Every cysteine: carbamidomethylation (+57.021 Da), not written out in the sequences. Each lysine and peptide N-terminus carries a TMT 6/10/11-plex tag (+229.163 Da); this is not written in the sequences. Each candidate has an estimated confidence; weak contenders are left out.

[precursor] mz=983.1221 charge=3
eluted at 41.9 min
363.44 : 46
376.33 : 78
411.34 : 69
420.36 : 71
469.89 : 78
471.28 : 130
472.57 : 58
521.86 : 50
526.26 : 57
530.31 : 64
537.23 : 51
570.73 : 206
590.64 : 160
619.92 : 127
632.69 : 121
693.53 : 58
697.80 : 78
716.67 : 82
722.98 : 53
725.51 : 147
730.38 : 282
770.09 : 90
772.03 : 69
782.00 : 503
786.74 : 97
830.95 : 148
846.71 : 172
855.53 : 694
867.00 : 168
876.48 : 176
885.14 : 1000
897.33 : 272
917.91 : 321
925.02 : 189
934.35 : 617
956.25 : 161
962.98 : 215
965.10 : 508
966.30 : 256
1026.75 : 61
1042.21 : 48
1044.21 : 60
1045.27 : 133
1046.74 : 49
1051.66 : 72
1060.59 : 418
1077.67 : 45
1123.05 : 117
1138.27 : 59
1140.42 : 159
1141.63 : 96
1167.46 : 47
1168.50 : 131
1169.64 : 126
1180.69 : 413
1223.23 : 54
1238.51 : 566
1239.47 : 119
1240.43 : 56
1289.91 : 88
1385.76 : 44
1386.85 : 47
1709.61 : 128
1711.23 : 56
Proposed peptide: DDEHIVLEPGDLFPPFS[Phospho]PPPS[Phospho]PR
Conf.: 0.99
Modifications: phosphorylation on S17 and phosphorylation on S21 | Theoretical neutral mass: 2946.3445 Da | Mass error: -0.0 ppm | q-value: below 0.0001 | Protein's organism: Homo sapiens
Peaks accounted for:
730.38  y6
897.33  y7
1238.51  y10
619.92  y10(2+)
1385.76  y11
693.53  y11(2+)
420.36  b5(2+)
469.89  b6(2+)
1051.66  b7
526.26  b7(2+)
1180.69  b8
590.64  b8(2+)
725.51  b11(2+)
782.00  b12(2+)
855.53  b13(2+)
1140.42  y10-H3PO4
716.67  b11-H2O(2+)
846.71  b13-H2O(2+)
1060.59  b17-H3PO4(2+)
1289.91  b21-H3PO4(2+)
1239.47  y10 isotope

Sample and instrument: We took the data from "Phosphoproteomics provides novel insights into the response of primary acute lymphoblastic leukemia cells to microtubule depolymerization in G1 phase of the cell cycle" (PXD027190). The origin of the sample is Homo sapiens. Experimental condition: strain: ALL-5 primary acute lymphoblastic leukemia cells; material: cells (G1 phase, elutriated); health: acute lymphoblastic leukemia; medium: Iscove's Modified Dulbecco's Medium with supplements; extract: phosphopeptide enriched (TiO2 and Fe-NTA). Protein cleavage by trypsin. Spectra from Orbitrap Fusion Lumos. MS2 resolution: low (0.5 m/z tolerance).